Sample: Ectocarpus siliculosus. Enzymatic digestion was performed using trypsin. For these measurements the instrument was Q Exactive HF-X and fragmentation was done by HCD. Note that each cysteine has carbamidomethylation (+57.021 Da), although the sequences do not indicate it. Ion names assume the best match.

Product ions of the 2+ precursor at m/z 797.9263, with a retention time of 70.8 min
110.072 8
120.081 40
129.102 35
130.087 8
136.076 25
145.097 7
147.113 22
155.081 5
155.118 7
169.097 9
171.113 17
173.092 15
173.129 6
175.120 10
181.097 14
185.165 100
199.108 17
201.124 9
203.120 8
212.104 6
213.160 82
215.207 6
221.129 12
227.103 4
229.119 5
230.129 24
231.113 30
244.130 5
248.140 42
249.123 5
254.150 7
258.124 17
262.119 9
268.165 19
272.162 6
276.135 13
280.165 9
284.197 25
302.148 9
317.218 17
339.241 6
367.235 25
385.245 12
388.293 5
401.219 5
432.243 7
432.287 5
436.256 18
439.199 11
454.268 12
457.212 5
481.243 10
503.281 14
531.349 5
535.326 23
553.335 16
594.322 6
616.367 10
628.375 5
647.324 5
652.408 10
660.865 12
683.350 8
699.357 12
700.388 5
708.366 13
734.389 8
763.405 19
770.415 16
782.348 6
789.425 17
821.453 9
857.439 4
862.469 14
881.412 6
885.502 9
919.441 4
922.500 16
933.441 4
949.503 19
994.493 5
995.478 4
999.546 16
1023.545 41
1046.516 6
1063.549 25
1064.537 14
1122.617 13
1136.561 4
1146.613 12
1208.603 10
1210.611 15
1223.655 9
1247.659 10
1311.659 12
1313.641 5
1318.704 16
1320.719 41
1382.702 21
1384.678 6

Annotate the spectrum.
147.11 is y1; 317.22 is y3; 432.24 is y4; 503.28 is y5; 616.37 is y6; 763.41 is y7; 862.47 is y8; 949.50 is y9; 1063.55 is y10; 1210.61 is y11; 1311.66 is y12; 1382.70 is y13; 213.16 is b2; 284.20 is b3; 385.25 is b4; 129.10 is y1-H2O; 130.09 is y1-NH3; 885.50 is y9-CH4SO; 999.55 is y10-CH4SO; 1046.52 is y10-NH3; 1146.61 is y11-CH4SO; 1247.66 is y12-CH4SO; 647.32 is y12-H2O^2; 1318.70 is y13-CH4SO; 367.24 is b4-H2O; 185.17 is a2; 789.43 is p-NH3^2; 254.15 is internal-VAT-H2O; 272.16 is internal-VAT; 120.08 is F immonium

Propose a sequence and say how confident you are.
IVATFNSVM(ox)LADGLK
Confidence: 99%
Competing matches: n/a

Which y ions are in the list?
y1, y3, y4, y5, y6, y7, y8, y9, y10, y11, y12 and y13.

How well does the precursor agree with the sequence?
Calculated m/z: 797.9291; error: -3.5 ppm.

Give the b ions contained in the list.
b2, b3 and b4.